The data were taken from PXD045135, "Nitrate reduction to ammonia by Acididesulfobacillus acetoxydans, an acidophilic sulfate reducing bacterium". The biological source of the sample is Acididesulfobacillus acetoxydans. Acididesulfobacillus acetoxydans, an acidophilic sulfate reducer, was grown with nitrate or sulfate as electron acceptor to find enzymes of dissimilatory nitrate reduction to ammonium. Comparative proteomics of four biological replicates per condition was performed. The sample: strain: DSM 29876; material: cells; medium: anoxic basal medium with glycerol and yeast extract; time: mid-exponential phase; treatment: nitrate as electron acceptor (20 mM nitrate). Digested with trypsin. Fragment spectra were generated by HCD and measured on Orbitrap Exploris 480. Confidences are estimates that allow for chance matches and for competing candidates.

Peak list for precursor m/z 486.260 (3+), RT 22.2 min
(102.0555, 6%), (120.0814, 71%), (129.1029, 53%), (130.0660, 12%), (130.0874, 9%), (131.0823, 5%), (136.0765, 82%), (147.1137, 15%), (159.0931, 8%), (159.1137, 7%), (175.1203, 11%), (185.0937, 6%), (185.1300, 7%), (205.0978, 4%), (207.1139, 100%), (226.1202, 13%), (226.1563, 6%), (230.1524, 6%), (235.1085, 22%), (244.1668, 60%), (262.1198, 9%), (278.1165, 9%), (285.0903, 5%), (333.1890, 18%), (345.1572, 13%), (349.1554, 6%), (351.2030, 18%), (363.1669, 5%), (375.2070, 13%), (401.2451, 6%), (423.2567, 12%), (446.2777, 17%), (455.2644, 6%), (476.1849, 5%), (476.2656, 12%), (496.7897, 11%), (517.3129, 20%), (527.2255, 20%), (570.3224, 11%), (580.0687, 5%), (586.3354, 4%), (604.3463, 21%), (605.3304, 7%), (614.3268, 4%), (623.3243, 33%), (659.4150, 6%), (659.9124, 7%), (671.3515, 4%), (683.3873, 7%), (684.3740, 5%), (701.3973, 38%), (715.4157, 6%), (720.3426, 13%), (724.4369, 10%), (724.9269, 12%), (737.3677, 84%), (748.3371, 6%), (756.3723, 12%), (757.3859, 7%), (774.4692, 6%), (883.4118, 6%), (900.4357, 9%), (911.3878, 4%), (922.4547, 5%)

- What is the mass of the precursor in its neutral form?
  Applying (m/z − 1.00728) × 3 yields 1455.758 Da.

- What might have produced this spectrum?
  1. KTPQWDPSALTGR - 0.99

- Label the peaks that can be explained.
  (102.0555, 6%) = unknown, (120.0814, 71%) = unknown, (129.1029, 53%) = unknown, (130.0660, 12%) = unknown, (130.0874, 9%) = unknown, (131.0823, 5%) = unknown, (136.0765, 82%) = unknown, (147.1137, 15%) = unknown, (159.0931, 8%) = imm. W, (159.1137, 7%) = unknown, (175.1203, 11%) = y1, (185.0937, 6%) = unknown, (185.1300, 7%) = unknown, (205.0978, 4%) = unknown, (207.1139, 100%) = unknown, (226.1202, 13%) = unknown, (226.1563, 6%) = unknown, (230.1524, 6%) = b2, (235.1085, 22%) = unknown, (244.1668, 60%) = unknown, (262.1198, 9%) = unknown, (278.1165, 9%) = unknown, (285.0903, 5%) = unknown, (333.1890, 18%) = y3, (345.1572, 13%) = unknown, (349.1554, 6%) = unknown, (351.2030, 18%) = y7²⁺, (363.1669, 5%) = unknown, (375.2070, 13%) = unknown, (401.2451, 6%) = unknown, (423.2567, 12%) = unknown, (446.2777, 17%) = y4, (455.2644, 6%) = b4, (476.1849, 5%) = unknown, (476.2656, 12%) = unknown, (496.7897, 11%) = unknown, (517.3129, 20%) = y5, (527.2255, 20%) = internal PQWD, (570.3224, 11%) = unknown, (580.0687, 5%) = unknown, (586.3354, 4%) = y6-H2O, (604.3463, 21%) = y6, (605.3304, 7%) = unknown, (614.3268, 4%) = unknown, (623.3243, 33%) = unknown, (659.4150, 6%) = unknown, (659.9124, 7%) = unknown, (671.3515, 4%) = unknown, (683.3873, 7%) = y7-H2O, (684.3740, 5%) = y7-NH3, (701.3973, 38%) = y7, (715.4157, 6%) = unknown, (720.3426, 13%) = unknown, (724.4369, 10%) = unknown, (724.9269, 12%) = unknown, (737.3677, 84%) = unknown, (748.3371, 6%) = unknown, (756.3723, 12%) = b6, (757.3859, 7%) = unknown, (774.4692, 6%) = unknown, (883.4118, 6%) = unknown, (900.4357, 9%) = unknown, (911.3878, 4%) = unknown, (922.4547, 5%) = b8-H2O